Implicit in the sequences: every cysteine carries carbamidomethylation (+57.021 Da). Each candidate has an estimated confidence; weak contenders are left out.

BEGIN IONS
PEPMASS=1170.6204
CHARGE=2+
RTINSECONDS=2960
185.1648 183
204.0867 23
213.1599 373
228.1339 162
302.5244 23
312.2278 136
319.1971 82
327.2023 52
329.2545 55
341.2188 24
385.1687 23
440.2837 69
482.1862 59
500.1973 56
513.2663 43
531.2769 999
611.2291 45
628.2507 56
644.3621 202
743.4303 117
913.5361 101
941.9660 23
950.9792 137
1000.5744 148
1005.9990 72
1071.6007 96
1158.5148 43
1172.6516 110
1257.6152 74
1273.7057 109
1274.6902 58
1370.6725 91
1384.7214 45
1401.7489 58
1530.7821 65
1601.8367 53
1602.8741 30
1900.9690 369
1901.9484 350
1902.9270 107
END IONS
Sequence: IVVQPSDAEQTTASGIVIPDTAK 0.99
Modified residues: none | Formula: C101H170N26O37 | Share of listed intensity explained: 70% | Backbone bonds with an ion: 14 of 22 | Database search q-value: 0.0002 | Protein: Co-chaperonin GroES (groS, Q0RRM0) | Measured neutral mass: 2339.226 Da
Peak annotations: y5 (531.2769), b2 (213.1599), y6 (644.3621), a2 (185.1648), internal-VQ (228.1339), y10 (1000.5744), y19^2 (950.9792), b3 (312.2278), y7 (743.4303), y12 (1172.6516), y13 (1273.7057), y9 (913.5361), y11 (1071.6007), y3 (319.1971), y20-H2O^2 (1005.9990), b4 (440.2837), y14 (1401.7489), internal-PSDAE (500.1973), y16 (1601.8367), internal-VVQ (327.2023), y14-NH3 (1384.7214), y5-H2O (513.2663), internal-PDTA (385.1687), y19-H2O^2 (941.9660)

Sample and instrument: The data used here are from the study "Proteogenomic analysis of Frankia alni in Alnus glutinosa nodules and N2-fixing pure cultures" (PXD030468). Sample source (organism): Frankia alni. Sample details: strain: ACN14a. Cleavage enzyme: trypsin. Instrument for these spectra: Q Exactive HF.